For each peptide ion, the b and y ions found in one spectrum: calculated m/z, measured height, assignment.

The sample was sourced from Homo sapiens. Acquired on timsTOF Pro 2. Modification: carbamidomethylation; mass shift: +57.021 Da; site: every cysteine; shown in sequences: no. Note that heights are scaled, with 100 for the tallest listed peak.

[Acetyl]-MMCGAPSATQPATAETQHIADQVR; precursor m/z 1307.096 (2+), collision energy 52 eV
402.246 29 y3
522.151 100 b4
593.188 59 b5
1368.687 37 y12
1536.776 26 y14
1546.633 64 b15

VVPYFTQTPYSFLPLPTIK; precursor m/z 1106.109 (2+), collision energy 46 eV
199.144 9 b2
260.197 25 y2
296.197 10 b3
458.297 38 y4
459.260 22 b4
571.381 5 y5
606.329 54 b5
668.434 89 y6
707.376 19 b6
781.518 32 y7
835.435 43 b7
928.587 26 y8
936.483 24 b8
1015.619 24 y9
1178.682 10 y10
1196.599 22 b10
1275.735 100 y11
1283.631 5 b11
1376.782 35 y12
1430.699 4 b12
1504.841 30 y13
1543.783 24 b13
1605.889 22 y14

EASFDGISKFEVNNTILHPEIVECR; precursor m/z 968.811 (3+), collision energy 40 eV
335.150 83 y2
520.253 55 y8^2+
550.214 27 b5
563.261 25 y4
606.283 52 b11^2+
633.337 27 y10^2+
720.320 25 b7
807.352 20 b8
820.384 33 b15^2+
902.440 100 y7
933.468 37 b17^2+
985.494 61 y16^2+
1001.997 16 b18^2+
1039.499 12 y8
1093.057 31 y18^2+
1152.583 13 y9
1171.587 13 b21^2+
1235.623 12 y21^2+
1285.642 63 b23^2+

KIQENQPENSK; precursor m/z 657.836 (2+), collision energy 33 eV
348.188 20 y3
370.245 20 b3
499.287 18 b4
574.283 48 y5
741.389 18 b6
816.385 20 y7
838.442 55 b7
945.427 100 y8
1073.486 36 y9
1081.527 59 b9

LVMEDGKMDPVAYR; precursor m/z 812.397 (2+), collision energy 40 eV
338.182 13 y2
344.200 17 b3
409.219 26 y3
473.243 26 b4
508.288 16 y4
588.270 71 b5
605.341 100 y5
645.291 39 b6
720.367 59 y6
773.386 14 b7
851.408 33 y7
904.427 6 b8
979.503 20 y8
1019.454 85 b9
1036.524 66 y9
1151.551 32 y10
1215.575 13 b11
1280.594 9 y11
1286.612 26 b12
1411.634 13 y12
1510.703 8 y13